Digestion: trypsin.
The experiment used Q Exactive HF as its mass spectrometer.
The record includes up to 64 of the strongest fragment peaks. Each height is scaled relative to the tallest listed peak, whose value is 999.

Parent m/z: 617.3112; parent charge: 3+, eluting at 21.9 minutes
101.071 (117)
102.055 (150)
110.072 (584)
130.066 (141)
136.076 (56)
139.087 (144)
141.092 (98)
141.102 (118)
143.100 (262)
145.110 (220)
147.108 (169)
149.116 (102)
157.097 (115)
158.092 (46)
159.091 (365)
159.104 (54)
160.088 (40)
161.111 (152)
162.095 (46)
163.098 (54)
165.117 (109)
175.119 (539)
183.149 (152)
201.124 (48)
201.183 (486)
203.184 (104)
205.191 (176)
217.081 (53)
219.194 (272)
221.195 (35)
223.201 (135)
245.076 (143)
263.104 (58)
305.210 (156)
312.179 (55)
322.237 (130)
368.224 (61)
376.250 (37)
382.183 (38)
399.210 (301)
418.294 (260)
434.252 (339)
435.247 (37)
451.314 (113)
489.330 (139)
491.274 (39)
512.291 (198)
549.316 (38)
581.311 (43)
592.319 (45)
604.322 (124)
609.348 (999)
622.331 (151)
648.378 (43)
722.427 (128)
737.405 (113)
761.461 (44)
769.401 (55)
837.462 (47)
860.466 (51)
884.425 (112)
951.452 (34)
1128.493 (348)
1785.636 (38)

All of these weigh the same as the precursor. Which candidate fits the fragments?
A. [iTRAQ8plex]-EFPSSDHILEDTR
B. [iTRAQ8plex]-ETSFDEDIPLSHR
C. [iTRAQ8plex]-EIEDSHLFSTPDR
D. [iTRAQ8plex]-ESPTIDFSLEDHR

Answer: B ([iTRAQ8plex]-ETSFDEDIPLSHR). b and y ions that find a matching peak: 2 for A, 12 for B, 2 for C and 3 for D.

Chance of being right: 99%
Identified fragments:
102.055  imm(E)
110.072  imm(H)
158.092  y1-NH3+
175.119  y1+
201.124  internal LS
217.081  internal DE-CO
245.076  internal DE
263.104  internal FD
305.210  whole tag
312.179  y2+
382.183  y3-NH3+
399.210  y3+
434.252  b1+
512.291  y4+
592.319  y5-NH3+
604.322  b3-H2O+
609.348  y5+
622.331  b3+
722.427  y6+
769.401  b4+
837.462  y7+
884.425  b5+
1128.493  b7+